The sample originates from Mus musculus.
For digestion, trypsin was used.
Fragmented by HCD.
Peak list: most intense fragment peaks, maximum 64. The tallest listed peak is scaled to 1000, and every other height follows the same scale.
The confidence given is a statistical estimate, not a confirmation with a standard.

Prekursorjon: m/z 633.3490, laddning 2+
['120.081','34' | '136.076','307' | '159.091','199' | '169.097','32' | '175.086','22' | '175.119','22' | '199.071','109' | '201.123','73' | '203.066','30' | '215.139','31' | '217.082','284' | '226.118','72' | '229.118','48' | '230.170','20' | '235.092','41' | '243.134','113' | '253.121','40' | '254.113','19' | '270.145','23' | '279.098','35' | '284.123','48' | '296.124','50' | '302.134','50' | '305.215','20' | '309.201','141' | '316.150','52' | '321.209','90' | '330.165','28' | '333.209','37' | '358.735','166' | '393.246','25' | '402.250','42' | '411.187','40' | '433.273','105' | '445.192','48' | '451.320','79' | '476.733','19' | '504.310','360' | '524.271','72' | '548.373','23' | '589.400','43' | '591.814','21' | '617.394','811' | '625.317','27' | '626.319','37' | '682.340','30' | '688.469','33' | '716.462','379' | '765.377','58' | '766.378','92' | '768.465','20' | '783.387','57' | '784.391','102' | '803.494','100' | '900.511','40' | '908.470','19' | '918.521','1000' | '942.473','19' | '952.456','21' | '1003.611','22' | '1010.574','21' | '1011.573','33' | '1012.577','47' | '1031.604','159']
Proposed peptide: (tmtpro)-QALVSDLES (prob. 99%)
Modified residues: a TMTpro tag on the N-terminus; Calculated monoisotopic mass: 1264.6835 Da; Mass error: -0.1 ppm; Matched intensity: 63%; Bonds covered: 7 of 8; Protein match: Tripartite motif-containing protein 3 (Trim3, Q9R1R2); Protein positions: 217-225; Taxon: Mus musculus; Precursor neutral mass: 1264.683 Da; Peptide ends: one end was not made by the enzyme; Residues whose order the peaks leave open: E8-S9
Labelled peaks:
918.521: b6
617.394: b3
716.462: b4
504.310: b2
217.082: y2-H2O
1031.604: b7
243.134: internal LE
433.273: b1
803.494: b5
201.123: internal DL-CO
316.150: internal SDL
302.134: internal VSD
229.118: internal DL
284.123: internal VSD-H2O
445.192: y4-H2O
589.400: a3
235.092: y2
900.511: b6-H2O
688.469: a4
215.139: internal LE-CO
203.066: internal SD
330.165: y3-H2O
1003.611: a7
305.215: intact tag